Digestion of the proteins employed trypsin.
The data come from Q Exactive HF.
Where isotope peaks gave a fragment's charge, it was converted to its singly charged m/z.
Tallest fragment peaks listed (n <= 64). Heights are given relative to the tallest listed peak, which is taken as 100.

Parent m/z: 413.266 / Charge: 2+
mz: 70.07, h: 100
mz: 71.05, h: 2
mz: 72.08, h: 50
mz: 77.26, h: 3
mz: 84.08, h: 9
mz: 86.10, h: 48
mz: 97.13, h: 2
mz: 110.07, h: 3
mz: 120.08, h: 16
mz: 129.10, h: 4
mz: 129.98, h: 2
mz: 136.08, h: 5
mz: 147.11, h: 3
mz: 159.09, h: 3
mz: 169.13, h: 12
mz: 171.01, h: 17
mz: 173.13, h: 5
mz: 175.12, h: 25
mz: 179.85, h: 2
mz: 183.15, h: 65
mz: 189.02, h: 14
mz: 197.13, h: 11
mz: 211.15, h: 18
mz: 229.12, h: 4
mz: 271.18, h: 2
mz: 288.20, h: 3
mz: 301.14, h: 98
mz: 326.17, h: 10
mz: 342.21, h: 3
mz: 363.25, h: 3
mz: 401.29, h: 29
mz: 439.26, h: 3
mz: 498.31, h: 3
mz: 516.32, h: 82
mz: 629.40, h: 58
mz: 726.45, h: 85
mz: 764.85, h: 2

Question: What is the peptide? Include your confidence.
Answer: VPIDLIR [probable]

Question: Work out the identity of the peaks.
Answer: 70.07: imm. P, 72.08: imm. V, 86.10: imm. L/I, 169.13: a2, 175.12: y1, 183.15: internal-PI-28, 197.13: b2, 211.15: internal-PI, 229.12: internal-ID, 271.18: y2-17, 288.20: y2, 326.17: internal-PID, 342.21: internal-IDL, 401.29: y3, 439.26: internal-PIDL, 498.31: y4-18, 516.32: y4, 629.40: y5, 726.45: y6